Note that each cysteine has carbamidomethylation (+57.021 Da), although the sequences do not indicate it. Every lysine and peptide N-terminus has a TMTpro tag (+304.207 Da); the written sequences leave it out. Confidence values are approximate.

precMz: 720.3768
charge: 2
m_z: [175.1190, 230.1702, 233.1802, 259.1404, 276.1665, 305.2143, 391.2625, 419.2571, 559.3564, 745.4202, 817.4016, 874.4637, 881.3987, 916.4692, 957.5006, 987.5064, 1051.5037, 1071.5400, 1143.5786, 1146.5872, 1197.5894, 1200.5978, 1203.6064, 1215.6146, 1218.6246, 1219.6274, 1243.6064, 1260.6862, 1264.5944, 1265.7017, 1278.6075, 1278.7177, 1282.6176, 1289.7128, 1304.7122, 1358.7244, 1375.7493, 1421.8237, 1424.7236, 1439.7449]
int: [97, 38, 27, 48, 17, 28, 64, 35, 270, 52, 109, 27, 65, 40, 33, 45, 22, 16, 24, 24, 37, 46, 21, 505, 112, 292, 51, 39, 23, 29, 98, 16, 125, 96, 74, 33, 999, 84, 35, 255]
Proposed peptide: NM[+15.9949]EADVAITR, high
Modifications: oxidation on M2; Calculated monoisotopic mass: 1438.7411 Da; Mass error: -1.4 ppm; Intensity explained: 30%; Protein match: 2-oxoglutarate dehydrogenase complex component E1 (OGDH, A0A9F2NUW0); Location: 932-941; Order not fixed by the main ion series: A4-D5, V6-A7
Explained peaks:
- 559.3564: y5
- 1439.7449: precursor
- 817.4016: b5-64
- 175.1190: y1
- 881.3987: b5
- 391.2625: a1
- 745.4202: y7
- 259.1404: y2-17
- 987.5064: b7-64
- 916.4692: b6-64
- 419.2571: b1
- 957.5006: y9-64
- 305.2143: whole tag
- 874.4637: y8
- 1146.5872: b8-18
- 1051.5037: b7
- 276.1665: y2

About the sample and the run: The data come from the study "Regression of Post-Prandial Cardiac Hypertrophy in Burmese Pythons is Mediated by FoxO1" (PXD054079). Origin (species): Python bivittatus. The sample: material: heart ventricle tissue; mixed: pooled feeding timepoints (TMT multiplex). Protease used: trypsin. Mass spectrometer used: Q Exactive HF-X. Multiply charged fragments may be listed at their singly charged m/z, since the data were charge-deconvoluted.